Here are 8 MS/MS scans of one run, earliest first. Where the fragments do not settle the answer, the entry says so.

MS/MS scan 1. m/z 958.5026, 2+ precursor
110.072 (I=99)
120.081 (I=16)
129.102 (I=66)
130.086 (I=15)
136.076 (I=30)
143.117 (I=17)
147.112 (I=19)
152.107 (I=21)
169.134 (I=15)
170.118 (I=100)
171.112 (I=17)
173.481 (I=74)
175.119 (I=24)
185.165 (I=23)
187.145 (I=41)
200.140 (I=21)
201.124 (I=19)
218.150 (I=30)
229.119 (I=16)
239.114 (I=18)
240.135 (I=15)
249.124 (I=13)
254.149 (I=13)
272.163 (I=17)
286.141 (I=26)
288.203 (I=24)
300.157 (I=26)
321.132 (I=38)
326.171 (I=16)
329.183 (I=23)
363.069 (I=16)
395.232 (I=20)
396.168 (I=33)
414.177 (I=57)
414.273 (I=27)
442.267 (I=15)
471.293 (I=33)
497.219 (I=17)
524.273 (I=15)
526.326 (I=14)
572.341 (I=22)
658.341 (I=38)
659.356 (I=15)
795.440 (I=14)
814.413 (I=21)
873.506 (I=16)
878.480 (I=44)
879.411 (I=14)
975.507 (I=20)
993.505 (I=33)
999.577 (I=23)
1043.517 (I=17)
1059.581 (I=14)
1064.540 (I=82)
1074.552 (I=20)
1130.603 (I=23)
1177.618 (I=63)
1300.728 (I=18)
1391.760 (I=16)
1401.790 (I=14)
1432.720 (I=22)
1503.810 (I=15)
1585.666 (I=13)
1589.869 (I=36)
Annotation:
y1	147.112
y2	218.150
y4	414.273
y5	471.293
y6	572.341
y8	873.506
y9	1059.581
y10	1130.603
y12	1300.728
y13	1401.790
b3	414.177
y1-H2O	129.102
y1-NH3	130.086
y2-H2O	200.140
y2-NH3	201.124
b3-H2O	396.168
b4-H2O	497.219
a2	249.124
internal-GPV	254.149
internal-TGL	272.163
Imm-H	110.072
Imm-F	120.081
Matches:
* EFHTTGLAWSK[hydroxyisobutyryl]TGPVAK (probable, 90%)
Formula: C88H134N22O26; Calculated monoisotopic mass: 1914.9840 Da; Residues whose order the peaks leave open: E1-H3, G6-L7, S10-K11, P14-V15

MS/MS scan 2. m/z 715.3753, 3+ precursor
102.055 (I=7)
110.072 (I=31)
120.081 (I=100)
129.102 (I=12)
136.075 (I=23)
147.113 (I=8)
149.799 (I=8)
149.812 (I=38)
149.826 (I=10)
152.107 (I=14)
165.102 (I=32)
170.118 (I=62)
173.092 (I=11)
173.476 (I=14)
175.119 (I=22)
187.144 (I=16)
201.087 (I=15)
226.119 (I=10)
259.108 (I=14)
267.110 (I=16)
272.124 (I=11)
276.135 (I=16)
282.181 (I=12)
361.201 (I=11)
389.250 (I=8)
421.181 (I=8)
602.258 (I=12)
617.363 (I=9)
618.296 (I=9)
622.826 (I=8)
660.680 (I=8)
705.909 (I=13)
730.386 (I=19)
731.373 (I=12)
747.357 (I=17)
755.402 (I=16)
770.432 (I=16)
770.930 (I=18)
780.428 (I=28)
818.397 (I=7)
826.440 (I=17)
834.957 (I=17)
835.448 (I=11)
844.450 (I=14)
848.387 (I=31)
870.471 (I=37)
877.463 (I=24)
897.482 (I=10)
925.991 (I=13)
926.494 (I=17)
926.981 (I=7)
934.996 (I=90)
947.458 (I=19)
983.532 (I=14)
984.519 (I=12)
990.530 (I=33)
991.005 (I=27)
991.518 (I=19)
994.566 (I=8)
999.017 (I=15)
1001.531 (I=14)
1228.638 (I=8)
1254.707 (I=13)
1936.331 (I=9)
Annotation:
y1	175.119
y6	731.373
y7	844.450
y10	1254.707
y11(2+)	705.909
y12(2+)	770.432
y13(2+)	834.957
y14(2+)	870.471
y15(2+)	934.996
y16(2+)	999.017
b2	276.135
y7-H2O	826.440
y8-NH3	926.494
y15-H2O(2+)	925.991
b2-NH3	259.108
Imm-E	102.055
Imm-F	120.081
y12(2+) 13C	770.930
Matches:
* FQEAEERPK[hydroxyisobutyryl]VLEELGQR (favoured, 75%)

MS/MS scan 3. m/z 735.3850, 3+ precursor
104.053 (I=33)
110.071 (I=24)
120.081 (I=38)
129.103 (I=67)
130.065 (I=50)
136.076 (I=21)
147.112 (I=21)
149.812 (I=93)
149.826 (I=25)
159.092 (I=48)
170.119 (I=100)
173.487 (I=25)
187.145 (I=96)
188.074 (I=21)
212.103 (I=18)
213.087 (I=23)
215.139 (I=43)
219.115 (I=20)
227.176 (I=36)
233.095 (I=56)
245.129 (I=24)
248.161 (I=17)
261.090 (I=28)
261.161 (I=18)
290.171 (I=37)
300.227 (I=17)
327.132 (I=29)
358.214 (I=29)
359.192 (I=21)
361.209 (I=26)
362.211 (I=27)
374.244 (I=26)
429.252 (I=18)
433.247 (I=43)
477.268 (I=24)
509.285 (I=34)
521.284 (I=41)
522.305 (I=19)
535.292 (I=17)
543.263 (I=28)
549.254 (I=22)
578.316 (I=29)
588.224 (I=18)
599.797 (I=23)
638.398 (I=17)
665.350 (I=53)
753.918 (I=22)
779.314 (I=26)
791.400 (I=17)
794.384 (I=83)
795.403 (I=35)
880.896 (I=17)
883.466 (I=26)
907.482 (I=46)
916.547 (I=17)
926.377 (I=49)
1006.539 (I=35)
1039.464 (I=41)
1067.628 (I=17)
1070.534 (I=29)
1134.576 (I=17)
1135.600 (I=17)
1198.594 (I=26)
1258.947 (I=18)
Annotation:
y1	147.112
y2	248.161
y4	477.268
y5	578.316
y6	665.350
y7	794.384
y8	907.482
y9	1006.539
y10	1135.600
b2	215.139
b5	522.305
b7	883.466
b9	1198.594
b9(2+)	599.797
y1-H2O	129.103
y3-H2O	358.214
y3-NH3	359.192
a2	187.145
Imm-M	104.053
Imm-H	110.071
Imm-W	159.092
Matches:
* LTGLHK[hydroxyisobutyryl]M[Oxidation]WEVLESTTQTK (probable, 90%)
Formula: C97H158N24O32S; Calculated monoisotopic mass: 2203.1195 Da; Residues whose order the peaks leave open: L1-T2, G3-H5, K6-M7, T15-Q16

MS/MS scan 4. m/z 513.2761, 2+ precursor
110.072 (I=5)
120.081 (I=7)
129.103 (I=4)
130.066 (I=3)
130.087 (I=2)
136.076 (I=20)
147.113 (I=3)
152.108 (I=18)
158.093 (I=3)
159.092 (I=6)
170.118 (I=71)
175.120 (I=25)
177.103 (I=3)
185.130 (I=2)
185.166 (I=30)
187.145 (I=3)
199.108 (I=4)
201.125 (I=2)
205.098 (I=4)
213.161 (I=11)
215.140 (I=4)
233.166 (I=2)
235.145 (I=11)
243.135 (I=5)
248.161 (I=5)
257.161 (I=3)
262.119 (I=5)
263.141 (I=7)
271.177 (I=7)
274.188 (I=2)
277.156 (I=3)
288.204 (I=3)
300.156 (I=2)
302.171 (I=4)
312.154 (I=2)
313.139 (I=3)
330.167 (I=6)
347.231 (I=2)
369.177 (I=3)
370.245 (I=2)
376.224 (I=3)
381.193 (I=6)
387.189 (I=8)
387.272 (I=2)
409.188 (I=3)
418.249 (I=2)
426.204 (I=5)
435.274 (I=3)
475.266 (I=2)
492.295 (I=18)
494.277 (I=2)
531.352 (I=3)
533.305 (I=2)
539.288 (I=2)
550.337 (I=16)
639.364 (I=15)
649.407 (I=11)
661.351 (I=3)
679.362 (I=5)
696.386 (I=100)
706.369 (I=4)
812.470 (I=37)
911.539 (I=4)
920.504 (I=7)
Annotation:
y1	175.120
y2	288.204
y3	435.274
y4	492.295
y5	639.364
y6	696.386
b2	330.167
b3	387.189
y1-NH3	158.093
y2-NH3	271.177
y3-NH3	418.249
y4-NH3	475.266
y6-NH3	679.362
b2-H2O	312.154
b2-NH3	313.139
b3-H2O	369.177
a2	302.171
internal-GFG	262.119
internal-GFGF	409.188
Imm-F	120.081
Matches:
* DK[hydroxyisobutyryl]GFGFIR (probable, 90%)
Formula: C48H72N12O13; Calculated monoisotopic mass: 1024.5342 Da; Residues whose order the peaks leave open: D1-K2

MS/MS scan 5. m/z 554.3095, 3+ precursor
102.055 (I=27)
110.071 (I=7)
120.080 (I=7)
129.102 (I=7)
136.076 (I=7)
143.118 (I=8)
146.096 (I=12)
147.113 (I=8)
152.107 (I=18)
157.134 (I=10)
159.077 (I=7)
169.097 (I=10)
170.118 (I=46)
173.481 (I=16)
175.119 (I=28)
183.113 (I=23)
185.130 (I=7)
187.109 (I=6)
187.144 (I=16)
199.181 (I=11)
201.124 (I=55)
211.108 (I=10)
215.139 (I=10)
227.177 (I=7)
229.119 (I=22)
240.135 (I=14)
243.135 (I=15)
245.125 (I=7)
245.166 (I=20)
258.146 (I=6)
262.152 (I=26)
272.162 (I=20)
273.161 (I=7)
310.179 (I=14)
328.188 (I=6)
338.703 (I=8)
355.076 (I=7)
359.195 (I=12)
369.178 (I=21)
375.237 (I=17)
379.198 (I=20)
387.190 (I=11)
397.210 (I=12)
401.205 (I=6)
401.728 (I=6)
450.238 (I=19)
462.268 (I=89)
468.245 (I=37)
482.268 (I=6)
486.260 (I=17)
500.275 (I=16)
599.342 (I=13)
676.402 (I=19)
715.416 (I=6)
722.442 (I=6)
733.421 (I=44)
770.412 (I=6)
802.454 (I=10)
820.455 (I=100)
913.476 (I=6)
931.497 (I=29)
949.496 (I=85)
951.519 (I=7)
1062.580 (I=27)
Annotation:
y1	175.119
y2	262.152
y3	375.237
y4	462.268
y5	676.402
y5(2+)	338.703
y6	733.421
y7	820.455
y8	949.496
y9	1062.580
b2	229.119
b3	328.188
b5	486.260
b6	599.342
y2-NH3	245.125
y6-H2O	715.416
y7-H2O(2+)	401.728
b2-H2O	211.108
b3-H2O	310.179
b4-H2O	397.210
b5-H2O	468.245
a1	102.055
a2	201.124
internal-AI-CO	157.134
internal-SA	159.077
internal-VS-H2O	169.097
internal-AI	185.130
internal-VS	187.109
internal-II-CO	199.181
internal-IE-CO	215.139
internal-II	227.177
internal-VSA-H2O	240.135
internal-IE	243.135
internal-VSA	258.146
internal-GK[hydroxyisobutyryl]	272.162
internal-SGK[hydroxyisobutyryl]	359.195
internal-IESG	387.190
Matches:
* EVVSAIIESGK[hydroxyisobutyryl]SLSR (probable, 90%)
Formula: C71H125N19O26; Calculated monoisotopic mass: 1659.9043 Da; Residues whose order the peaks leave open: E1-V2, S4-A5

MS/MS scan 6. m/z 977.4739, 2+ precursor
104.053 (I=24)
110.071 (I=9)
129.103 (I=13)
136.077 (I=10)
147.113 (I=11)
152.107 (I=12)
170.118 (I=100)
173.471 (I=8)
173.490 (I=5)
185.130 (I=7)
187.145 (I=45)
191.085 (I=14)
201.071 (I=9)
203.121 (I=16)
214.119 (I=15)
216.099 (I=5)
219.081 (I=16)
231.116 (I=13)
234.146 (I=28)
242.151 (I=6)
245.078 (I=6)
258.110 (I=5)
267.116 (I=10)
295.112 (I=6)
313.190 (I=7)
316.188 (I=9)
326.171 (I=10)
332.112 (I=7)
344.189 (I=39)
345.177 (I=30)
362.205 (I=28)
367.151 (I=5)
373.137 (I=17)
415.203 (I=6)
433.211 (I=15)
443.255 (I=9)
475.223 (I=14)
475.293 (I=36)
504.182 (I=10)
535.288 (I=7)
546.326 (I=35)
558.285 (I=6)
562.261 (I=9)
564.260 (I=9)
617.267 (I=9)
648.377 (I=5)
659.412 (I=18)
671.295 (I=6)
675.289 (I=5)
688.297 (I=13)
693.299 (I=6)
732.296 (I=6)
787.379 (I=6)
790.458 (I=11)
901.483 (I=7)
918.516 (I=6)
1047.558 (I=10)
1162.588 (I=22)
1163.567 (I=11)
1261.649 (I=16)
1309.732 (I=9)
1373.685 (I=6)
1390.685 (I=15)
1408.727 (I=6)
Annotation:
y1	147.113
y2	234.146
y3	362.205
y4	475.293
y5	546.326
y6	659.412
y7	790.458
y8	918.516
y9	1047.558
y10	1162.588
y11	1261.649
y12	1390.685
b2	219.081
b4	564.260
b5	693.299
y1-H2O	129.103
y3-H2O	344.189
y3-NH3	345.177
y8-NH3	901.483
y12-NH3	1373.685
b2-H2O	201.071
b3-H2O	332.112
b5-H2O	675.289
a2	191.085
internal-LA	185.130
internal-QS	216.099
internal-IQ	242.151
internal-DE	245.078
internal-EQ	258.110
internal-AIQ	313.190
internal-DEQ	373.137
internal-SMK[hydroxyisobutyryl]-H2O	415.203
internal-SMK[hydroxyisobutyryl]	433.211
internal-K[hydroxyisobutyryl]EV	443.255
internal-MK[hydroxyisobutyryl]E	475.223
internal-DEQM	504.182
internal-SMK[hydroxyisobutyryl]E	562.261
Imm-M	104.053
Matches:
* MSMK[hydroxyisobutyryl]EVDEQMLAIQSK (probable, 90%)
Formula: C81H140N20O29S3; Calculated monoisotopic mass: 1952.9257 Da; Residues whose order the peaks leave open: M1-S2, M3-K4

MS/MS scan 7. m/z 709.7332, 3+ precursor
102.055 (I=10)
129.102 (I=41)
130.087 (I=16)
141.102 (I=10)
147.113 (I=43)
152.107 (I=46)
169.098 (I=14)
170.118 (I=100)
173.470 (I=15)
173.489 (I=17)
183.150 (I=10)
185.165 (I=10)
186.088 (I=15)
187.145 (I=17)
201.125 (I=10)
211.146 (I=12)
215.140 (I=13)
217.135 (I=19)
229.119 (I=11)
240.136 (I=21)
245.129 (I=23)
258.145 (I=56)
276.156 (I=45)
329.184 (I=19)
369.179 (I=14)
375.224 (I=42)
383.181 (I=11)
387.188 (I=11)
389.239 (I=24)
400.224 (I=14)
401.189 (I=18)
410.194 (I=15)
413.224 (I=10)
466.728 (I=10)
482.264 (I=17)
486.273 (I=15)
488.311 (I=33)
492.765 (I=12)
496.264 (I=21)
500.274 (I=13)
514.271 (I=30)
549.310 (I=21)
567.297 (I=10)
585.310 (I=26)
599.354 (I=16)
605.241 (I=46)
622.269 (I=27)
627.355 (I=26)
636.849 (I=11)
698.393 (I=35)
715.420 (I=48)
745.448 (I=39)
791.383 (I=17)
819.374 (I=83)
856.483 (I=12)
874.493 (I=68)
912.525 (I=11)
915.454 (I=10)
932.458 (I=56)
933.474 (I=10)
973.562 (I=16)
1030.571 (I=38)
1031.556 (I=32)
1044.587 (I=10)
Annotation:
y1	147.113
y2	276.156
y3	375.224
y4	488.311
y7	745.448
y8	874.493
y9	973.562
y10	1030.571
b2	211.146
b4	413.224
b5	514.271
b6	627.355
b7	698.393
b8	912.525
b10(2+)	549.310
y1-H2O	129.102
y1-NH3	130.087
y2-H2O	258.145
y8-H2O	856.483
b5-H2O	496.264
a2	183.150
a5	486.273
internal-EGSL	387.188
internal-PAMT	401.189
internal-PAMTIA	585.310
Imm-E	102.055
Matches:
* IPAMTIAK[hydroxyisobutyryl]NAGVEGSLIVEK (probable, 90%)
Formula: C94H163N23O30S; Calculated monoisotopic mass: 2126.1657 Da; Residues whose order the peaks leave open: I1-P2, A3-M4, N9-A10, G14-L16

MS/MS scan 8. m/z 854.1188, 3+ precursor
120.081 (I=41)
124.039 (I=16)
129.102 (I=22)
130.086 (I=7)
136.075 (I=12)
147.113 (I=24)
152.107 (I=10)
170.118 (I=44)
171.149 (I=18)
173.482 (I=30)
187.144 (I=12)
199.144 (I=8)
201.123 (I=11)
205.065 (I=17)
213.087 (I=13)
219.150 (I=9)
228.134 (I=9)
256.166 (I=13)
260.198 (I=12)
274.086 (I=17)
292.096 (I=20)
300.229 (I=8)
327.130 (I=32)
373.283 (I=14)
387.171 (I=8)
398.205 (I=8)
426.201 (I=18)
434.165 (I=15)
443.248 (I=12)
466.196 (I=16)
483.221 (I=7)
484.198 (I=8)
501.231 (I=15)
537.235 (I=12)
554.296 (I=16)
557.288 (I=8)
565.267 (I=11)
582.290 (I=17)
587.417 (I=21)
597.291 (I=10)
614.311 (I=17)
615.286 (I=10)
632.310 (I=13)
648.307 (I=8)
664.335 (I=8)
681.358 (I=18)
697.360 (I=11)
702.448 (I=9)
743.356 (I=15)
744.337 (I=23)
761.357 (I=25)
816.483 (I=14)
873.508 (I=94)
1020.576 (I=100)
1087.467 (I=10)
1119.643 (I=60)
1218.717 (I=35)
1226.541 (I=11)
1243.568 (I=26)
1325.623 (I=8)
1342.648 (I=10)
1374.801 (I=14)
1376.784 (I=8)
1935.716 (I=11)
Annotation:
y1	147.113
y2	260.198
y3	373.283
y3(2+)	187.144
y4	587.417
y5	702.448
y6	816.483
y7	873.508
y8	1020.576
y9	1119.643
y10	1218.717
y12	1374.801
b2	205.065
b3	292.096
b6	632.310
b7	761.357
b10	1087.467
b12	1243.568
b13	1342.648
y1-H2O	129.102
y1-NH3	130.086
b3-H2O	274.086
b4-H2O	387.171
b6-NH3	615.286
b7-NH3	744.337
b12-NH3	1226.541
b13-NH3	1325.623
internal-VV-CO	171.149
internal-VV	199.144
internal-SL	201.123
internal-PD	213.087
internal-LN	228.134
internal-VGV	256.166
internal-PDN	327.130
internal-PDNV	426.201
internal-DK[hydroxyisobutyryl]L	443.248
internal-PDNVG	483.221
internal-GNDK[hydroxyisobutyryl]	501.231
internal-PDNVGV	582.290
Imm-F	120.081
Matches:
* GM[Oxidation]SLNLEPDNVGVVVFGNDK[hydroxyisobutyryl]LIK (probable, 90%)
Formula: C113H186N28O37S; Calculated monoisotopic mass: 2559.3254 Da; Residues whose order the peaks leave open: G1-M2, L4-L6, P8-N10

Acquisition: The sample was sourced from Mus musculus. Protein digestion was performed with trypsin. Fragment spectra were generated by HCD and measured on Q Exactive Plus.